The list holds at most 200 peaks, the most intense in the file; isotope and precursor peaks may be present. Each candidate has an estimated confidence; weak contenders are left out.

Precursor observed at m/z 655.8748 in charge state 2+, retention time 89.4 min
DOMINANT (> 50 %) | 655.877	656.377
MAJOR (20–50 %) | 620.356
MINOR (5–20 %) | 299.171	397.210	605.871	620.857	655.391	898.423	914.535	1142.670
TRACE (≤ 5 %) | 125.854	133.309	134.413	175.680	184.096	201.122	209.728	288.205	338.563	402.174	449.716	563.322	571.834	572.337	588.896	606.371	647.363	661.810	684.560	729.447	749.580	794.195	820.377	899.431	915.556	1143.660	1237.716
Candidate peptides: {"APK[+100.0160]GQNTLILR": "very high, 98%"}
Elemental formula: C57H99N17O18; Theoretical neutral mass: 1309.7354 Da; Source protein: Large ribosomal subunit protein eL18B (RPL18B, P0CX50); Position in protein: 131-141; Taxon: Saccharomyces cerevisiae; Neutral mass: 1309.735 Da; Order not fixed by the main ion series: G4-Q5, N6-I9, L10-R11
Fragment annotation: 288.205 y2, 729.447 y6, 914.535 y8, 1142.670 y9, 571.834 y9^2, 620.356 y10^2, 397.210 b3, 563.322 y9-NH3^2, 647.363 parent-NH3^2, 655.877 parent^2, 572.337 y9^2 iso1, 620.857 y10^2 iso1, 656.377 parent^2 iso1

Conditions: Source species: Saccharomyces cerevisiae. Conditions of this sample: material: mitochondria (mitoplasts); genotype: wild type; extract: anti-succinyllysine enrichment. Protease used: trypsin. Acquisition details: instrument LTQ Orbitrap Elite, fragmentation HCD.